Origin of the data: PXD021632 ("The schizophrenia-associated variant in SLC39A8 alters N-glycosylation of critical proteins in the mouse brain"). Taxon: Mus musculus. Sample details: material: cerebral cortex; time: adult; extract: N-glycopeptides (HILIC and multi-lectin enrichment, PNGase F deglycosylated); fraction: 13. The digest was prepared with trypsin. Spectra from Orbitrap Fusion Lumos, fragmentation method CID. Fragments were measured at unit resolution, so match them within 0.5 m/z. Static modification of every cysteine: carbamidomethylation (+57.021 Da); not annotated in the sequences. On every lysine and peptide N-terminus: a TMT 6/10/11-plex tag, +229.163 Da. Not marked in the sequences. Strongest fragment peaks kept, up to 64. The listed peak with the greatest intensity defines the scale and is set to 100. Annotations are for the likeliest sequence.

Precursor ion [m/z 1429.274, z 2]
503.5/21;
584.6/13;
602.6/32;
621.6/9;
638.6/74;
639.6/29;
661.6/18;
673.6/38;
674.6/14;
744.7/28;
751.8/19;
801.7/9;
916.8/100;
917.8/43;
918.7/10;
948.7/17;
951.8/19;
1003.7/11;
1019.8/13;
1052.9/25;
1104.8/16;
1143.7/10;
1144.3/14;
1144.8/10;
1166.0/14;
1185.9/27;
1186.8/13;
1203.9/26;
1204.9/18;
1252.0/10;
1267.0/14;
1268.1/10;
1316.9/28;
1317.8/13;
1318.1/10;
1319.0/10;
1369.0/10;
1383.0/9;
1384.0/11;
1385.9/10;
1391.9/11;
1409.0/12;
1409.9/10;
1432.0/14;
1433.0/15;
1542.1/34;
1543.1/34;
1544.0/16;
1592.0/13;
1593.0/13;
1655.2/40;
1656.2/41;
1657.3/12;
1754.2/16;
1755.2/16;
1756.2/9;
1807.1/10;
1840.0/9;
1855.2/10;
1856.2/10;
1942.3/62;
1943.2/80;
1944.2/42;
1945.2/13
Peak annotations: 916.8: b8, 1943.2: y18 M+1, 638.6: y6, 1942.3: y18, 917.8: b8 M+1, 1656.2: y15 M+1, 1655.2: y15, 673.6: b5, 1543.1: y14 M+1, 1542.1: y14, 602.6: b4, 639.6: y6 M+1, 744.7: b6, 1316.9: b12, 1185.9: b11-H2O, 1203.9: b11, 1052.9: y10, 503.5: b3, 751.8: y7, 951.8: y9, 1204.9: b11 M+1, 1104.8: b10, 1754.2: y16, 1755.2: y16 M+1, 1433.0: b13 M+1, 1432.0: b13, 1267.0: y12, 1166.0: y11, 674.6: b5 M+1, 584.6: b4-H2O, 1593.0: b14 M+1, 1186.8: b11-H2O M+1, 1592.0: b14, 1317.8: b12 M+1, 1409.0: y13-H2O, 1003.7: b9, 1409.9: y13-H2O M+1, 1856.2: y17 M+1, 1268.1: y12 M+1, 1855.2: y17, 801.7: b7, 621.6: y6-NH3
First choice: SVSVAAGDSTVLN[+0.9840]CTLTSLLPVGPIR (prob. 95%)
Calculated mass: 2856.5470 Da
Protein's organism: Mus musculus
Residues the ladder does not order: S1-S3, S18-L19, P21-R26